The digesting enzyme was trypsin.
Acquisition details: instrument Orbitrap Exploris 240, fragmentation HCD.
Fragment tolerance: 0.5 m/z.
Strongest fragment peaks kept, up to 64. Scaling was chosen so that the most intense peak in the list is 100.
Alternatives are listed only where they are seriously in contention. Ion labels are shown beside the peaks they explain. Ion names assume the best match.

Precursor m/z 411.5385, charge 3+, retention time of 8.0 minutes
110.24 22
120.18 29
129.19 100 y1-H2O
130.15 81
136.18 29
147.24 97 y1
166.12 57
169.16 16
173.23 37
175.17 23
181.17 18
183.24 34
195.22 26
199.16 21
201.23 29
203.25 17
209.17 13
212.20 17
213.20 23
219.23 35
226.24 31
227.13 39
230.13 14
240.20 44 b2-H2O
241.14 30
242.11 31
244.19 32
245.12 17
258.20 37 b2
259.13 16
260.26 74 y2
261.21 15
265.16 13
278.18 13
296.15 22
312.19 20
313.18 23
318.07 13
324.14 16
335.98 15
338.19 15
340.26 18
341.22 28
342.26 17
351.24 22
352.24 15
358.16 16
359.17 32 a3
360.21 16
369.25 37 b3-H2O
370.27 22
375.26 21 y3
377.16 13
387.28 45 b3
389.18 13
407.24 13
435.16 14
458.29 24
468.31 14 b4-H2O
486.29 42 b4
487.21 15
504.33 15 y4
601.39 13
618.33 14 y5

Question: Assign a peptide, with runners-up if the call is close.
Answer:
1. KEEVENEDIK, probability 0.99